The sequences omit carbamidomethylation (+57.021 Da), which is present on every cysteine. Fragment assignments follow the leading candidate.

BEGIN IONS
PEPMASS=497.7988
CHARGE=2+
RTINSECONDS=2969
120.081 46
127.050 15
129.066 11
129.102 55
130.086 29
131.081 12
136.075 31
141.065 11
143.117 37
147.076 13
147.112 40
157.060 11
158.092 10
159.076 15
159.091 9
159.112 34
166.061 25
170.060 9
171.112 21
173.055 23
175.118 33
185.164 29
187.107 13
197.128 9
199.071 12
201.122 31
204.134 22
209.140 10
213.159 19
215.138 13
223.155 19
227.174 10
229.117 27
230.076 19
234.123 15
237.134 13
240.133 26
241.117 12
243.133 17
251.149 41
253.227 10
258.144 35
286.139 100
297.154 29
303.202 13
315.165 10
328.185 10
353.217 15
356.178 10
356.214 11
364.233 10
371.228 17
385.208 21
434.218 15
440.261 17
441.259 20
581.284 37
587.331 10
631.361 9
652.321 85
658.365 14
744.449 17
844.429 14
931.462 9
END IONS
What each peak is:
y1-H2O 129.102
y1-NH3 130.086
y1 147.112
a2 223.155
b2 251.149
y2-H2O 258.144
b3 364.233
y3-H2O 371.228
y7++ 441.259
y5 631.361
y6 744.449
Suggested sequence: LHIIELEK
Confidence: moderate, 80%
Alternative assignments: IHLLELEK, very weak, 15%
These differ only by I and L, which have the same mass.
Probably co-isolated: GDGLAFQMR [z=2] - b2 173.055, y1 175.118, b3 230.076, y3 434.218, y4 581.284, y5 652.321

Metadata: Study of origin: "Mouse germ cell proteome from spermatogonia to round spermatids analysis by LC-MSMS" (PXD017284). The sample material stems from Mus musculus. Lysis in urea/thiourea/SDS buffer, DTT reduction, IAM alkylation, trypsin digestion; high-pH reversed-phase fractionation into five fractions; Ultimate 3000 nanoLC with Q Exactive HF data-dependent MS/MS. The enzyme used for digestion was trypsin. Instrument: Q Exactive HF; fragmentation: HCD.